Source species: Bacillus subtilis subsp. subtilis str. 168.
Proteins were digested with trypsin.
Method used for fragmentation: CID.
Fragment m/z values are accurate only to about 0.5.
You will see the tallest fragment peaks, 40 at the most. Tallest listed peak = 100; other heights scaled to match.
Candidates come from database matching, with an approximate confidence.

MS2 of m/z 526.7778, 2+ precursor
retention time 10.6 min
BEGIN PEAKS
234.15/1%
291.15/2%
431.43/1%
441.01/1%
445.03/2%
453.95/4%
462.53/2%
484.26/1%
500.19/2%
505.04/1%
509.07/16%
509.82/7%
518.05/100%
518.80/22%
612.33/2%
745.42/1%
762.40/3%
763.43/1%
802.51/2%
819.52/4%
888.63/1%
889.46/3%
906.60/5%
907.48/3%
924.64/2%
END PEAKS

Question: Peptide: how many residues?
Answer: Peptide length = 10 residues.

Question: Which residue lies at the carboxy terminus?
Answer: Residue: lysine (K).

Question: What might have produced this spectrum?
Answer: {"QGVRYSAGSK": "99%"}

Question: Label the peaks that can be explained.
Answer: parent-H2O^2 at 518.05 | b7 at 762.40 | b7 M+1 at 763.43 | b8 at 819.52 | b9-NH3 at 889.46

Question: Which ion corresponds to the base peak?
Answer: m/z 518.05 is assigned as parent-H2O^2, that is, the whole peptide after loss of water.

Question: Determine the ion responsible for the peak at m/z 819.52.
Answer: At m/z 819.52 the ion is b8, which denotes the first 8 residues (QGVRYSAG), charge 1+.

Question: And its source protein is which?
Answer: Ribokinase (rbsK, P36945), residues 214 to 223.

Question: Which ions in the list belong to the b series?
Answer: b7 and b8.